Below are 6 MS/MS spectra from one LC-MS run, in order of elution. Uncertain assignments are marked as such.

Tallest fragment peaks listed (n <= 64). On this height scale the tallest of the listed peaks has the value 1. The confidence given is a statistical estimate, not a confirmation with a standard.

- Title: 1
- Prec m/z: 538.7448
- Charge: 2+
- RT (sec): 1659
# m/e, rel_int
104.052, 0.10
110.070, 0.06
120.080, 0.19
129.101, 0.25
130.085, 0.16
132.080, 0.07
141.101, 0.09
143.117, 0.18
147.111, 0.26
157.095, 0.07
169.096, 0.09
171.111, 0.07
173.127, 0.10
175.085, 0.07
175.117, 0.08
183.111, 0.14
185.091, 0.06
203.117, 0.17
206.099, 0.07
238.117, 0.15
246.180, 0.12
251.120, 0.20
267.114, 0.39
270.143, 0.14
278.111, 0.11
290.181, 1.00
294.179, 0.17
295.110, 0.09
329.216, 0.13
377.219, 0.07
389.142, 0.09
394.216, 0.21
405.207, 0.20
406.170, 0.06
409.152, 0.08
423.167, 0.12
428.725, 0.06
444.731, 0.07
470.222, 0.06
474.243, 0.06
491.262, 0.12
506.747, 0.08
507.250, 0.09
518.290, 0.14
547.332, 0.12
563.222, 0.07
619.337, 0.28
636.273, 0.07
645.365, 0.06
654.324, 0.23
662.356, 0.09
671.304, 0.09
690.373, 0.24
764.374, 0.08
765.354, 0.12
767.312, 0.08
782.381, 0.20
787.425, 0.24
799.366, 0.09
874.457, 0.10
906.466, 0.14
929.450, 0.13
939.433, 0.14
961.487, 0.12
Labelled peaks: 147.111 (y1); 246.180 (y2); 377.219 (y3); 491.262 (y4); 654.324 (y5); 782.381 (y6); 929.450 (y7); 295.110 (b2); 423.167 (b3); 129.101 (y1-18); 130.085 (y1-17); 765.354 (y6-17); 636.273 (b5-64); 767.312 (b6-64); 267.114 (a2); 506.747 (precursor-64^2); 406.170 (internal QYN); 409.152 (internal YNM); 104.052 (immonium M); 120.080 (immonium F); 507.250 (precursor-64^2 13C)
Sequences that fit:
1. M[+15.9949]FQYNMVK (confidence 99%)
Modifications: oxidation on M1; Calculated monoisotopic mass: 1075.4831 Da

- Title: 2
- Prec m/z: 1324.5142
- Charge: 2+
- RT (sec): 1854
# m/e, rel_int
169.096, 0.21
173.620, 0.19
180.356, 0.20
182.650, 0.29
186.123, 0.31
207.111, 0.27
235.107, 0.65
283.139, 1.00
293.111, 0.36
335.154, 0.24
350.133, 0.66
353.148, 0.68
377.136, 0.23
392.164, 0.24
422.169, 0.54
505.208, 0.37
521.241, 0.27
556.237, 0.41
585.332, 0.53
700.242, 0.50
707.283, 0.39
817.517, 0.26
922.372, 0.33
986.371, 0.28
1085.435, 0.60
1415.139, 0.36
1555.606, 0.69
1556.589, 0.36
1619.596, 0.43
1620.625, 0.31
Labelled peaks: 422.169 (y3); 700.242 (y5); 986.371 (y8); 1619.596 (y14); 235.107 (b2); 505.208 (y4-64); 707.283 (y6-64); 922.372 (y8-64); 1085.435 (y9-64); 1555.606 (y14-64); 207.111 (a2); 283.139 (internal PAN); 350.133 (internal YEG)
Sequences that fit:
1. YAYEGYPANPNGSDYNTAMM[+15.9949]C[+57.0215]DK (confidence 40%)
2. YAYEGYPANPNGSDYNTAM[+15.9949]MC[+57.0215]DK (confidence 20%)
The peaks do not settle the modification site.

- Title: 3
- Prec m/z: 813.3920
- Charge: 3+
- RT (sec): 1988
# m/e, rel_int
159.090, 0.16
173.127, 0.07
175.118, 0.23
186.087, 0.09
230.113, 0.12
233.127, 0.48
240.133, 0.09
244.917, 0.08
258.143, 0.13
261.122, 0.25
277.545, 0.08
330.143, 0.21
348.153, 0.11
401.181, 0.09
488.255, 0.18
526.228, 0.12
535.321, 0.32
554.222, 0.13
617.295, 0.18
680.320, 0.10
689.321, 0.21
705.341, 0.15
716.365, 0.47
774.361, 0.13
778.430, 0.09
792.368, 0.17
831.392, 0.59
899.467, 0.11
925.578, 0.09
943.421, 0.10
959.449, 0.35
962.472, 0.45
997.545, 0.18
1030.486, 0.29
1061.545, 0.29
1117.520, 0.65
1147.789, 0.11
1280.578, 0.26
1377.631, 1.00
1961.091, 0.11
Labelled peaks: 175.118 (y1); 488.255 (y4); 617.295 (y5); 716.365 (y6); 831.392 (y7); 959.449 (y8); 1030.486 (y9); 1117.520 (y10); 1280.578 (y11); 1377.631 (y12); 689.321 (y12^2); 705.341 (b6); 792.368 (b7); 962.472 (b9); 1061.545 (b10); 680.320 (y12-18^2); 774.361 (b7-18); 997.545 (b10-64); 186.087 (internal NA); 233.127 (internal PY-28); 240.133 (internal SLG-18); 258.143 (internal SLG); 261.122 (internal PY); 330.143 (internal PYS-18); 348.153 (internal PYS)
Sequences that fit:
1. KM[+15.9949]NAMISLGVPYSAQDVENAQR (confidence 50%)
2. KMNAM[+15.9949]ISLGVPYSAQDVENAQR (confidence 50%)
The peaks do not settle the modification site.

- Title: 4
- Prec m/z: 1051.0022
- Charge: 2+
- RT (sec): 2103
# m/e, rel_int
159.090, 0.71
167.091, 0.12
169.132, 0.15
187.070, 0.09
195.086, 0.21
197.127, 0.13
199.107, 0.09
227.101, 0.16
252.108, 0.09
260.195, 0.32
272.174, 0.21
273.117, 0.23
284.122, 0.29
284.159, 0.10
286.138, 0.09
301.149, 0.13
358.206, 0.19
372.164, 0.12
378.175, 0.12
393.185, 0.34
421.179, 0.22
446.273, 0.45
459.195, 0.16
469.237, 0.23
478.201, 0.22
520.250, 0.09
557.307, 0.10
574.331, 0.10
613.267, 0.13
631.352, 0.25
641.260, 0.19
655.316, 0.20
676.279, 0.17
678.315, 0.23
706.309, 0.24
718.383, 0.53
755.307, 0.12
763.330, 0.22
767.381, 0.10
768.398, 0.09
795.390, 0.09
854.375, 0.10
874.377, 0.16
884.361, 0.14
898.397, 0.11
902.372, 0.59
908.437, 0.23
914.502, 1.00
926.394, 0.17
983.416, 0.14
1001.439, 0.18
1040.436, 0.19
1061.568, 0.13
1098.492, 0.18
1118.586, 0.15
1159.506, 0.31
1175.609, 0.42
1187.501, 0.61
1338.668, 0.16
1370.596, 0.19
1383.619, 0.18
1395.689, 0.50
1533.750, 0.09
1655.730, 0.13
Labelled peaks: 260.195 (y2); 446.273 (y3); 574.331 (y4); 631.352 (y5); 718.383 (y6); 914.502 (y8); 1061.568 (y9); 1118.586 (y10); 1175.609 (y11); 1338.668 (y12); 1395.689 (y13); 795.390 (y15^2); 908.437 (y17^2); 187.070 (b2); 286.138 (b3); 706.309 (b7); 763.330 (b8); 926.394 (b9); 983.416 (b10); 1040.436 (b11); 1187.501 (b12); 1383.619 (b14); 1655.730 (b17); 557.307 (y4-17); 678.315 (a7); 898.397 (a9); 1159.506 (a12); 167.091 (internal GH-28); 169.132 (internal VP-28); 195.086 (internal GH); 197.127 (internal VP); 199.107 (internal PE-28); 227.101 (internal PE); 252.108 (internal GHG); 273.117 (internal SGQ); 284.122 (internal PEG); 284.159 (internal PVS); 372.164 (internal GQW); 421.179 (internal PEGH); 459.195 (internal SGQW); 469.237 (internal PVSGQ); 478.201 (internal PEGHG); 641.260 (internal PEGHGY); 655.316 (internal PVSGQW); 159.090 (immonium W)
Sequences that fit:
1. ADVPEGHGYGGFPVSGQWLK (confidence 99%)
Modifications: none; Calculated monoisotopic mass: 2100.0065 Da

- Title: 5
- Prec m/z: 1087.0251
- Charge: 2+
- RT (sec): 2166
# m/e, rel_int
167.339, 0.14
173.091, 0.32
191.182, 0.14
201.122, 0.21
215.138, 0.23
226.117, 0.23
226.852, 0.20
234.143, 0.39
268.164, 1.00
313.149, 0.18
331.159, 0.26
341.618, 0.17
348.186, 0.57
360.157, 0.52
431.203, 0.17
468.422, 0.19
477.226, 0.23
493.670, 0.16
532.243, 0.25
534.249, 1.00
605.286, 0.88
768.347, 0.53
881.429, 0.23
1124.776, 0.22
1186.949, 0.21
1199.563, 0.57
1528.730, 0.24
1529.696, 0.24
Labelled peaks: 234.143 (y2); 348.186 (y3); 477.226 (y4); 534.249 (y5); 605.286 (y6); 768.347 (y7); 881.429 (y8); 1199.563 (y11); 1528.730 (y14); 173.091 (b2); 532.243 (b5); 331.159 (y3-17); 268.164 (b3-18); 201.122 (internal LS); 215.138 (internal TI); 360.157 (internal IMD)
Sequences that fit:
1. ATIMDLSNKGFNLYAGENSK (confidence 99%)
Modifications: none; Calculated monoisotopic mass: 2172.0521 Da

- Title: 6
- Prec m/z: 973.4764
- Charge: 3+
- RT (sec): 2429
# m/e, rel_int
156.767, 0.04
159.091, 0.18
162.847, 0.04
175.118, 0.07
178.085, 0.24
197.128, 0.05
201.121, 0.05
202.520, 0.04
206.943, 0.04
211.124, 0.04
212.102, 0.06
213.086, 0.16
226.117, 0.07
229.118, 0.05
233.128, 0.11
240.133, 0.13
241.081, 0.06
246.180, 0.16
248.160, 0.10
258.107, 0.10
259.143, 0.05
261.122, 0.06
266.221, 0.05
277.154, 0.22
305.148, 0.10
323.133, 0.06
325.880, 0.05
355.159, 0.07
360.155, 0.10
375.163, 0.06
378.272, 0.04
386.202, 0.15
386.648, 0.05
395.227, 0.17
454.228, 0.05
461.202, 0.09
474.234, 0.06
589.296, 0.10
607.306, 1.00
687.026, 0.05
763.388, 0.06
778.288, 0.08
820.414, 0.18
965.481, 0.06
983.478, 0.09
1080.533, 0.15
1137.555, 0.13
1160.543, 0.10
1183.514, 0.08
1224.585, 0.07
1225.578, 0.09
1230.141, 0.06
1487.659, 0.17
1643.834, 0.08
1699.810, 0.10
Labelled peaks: 248.160 (y2); 395.227 (y3); 607.306 (y5); 763.388 (y7); 820.414 (y8); 983.478 (y9); 1080.533 (y10); 1137.555 (y11); 1224.585 (y12); 386.202 (b3); 589.296 (y5-18); 240.133 (b2-18); 233.128 (b4-18^2); 197.128 (internal VP); 201.121 (internal SL); 212.102 (internal PN); 213.086 (internal PD); 226.117 (internal QP); 258.107 (internal QE); 261.122 (internal PY); 360.155 (internal PDF); 375.163 (internal GPYG); 461.202 (internal PDFT); 474.234 (internal PYGGV); 159.091 (immonium W)
Sequences that fit:
1. EKQPNLNNSLLQEWSGPYGGVPDFTK (confidence 90%)
Modifications: none; Calculated monoisotopic mass: 2917.4246 Da

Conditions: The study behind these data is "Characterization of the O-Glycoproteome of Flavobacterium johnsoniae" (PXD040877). Species: Flavobacterium johnsoniae UW101. Sample conditions: strain: UW101; material: soluble fraction; extract: SDS-PAGE gel bands, trypsin digest. Protease: trypsin. Mass spectrometer: Orbitrap Fusion Lumos.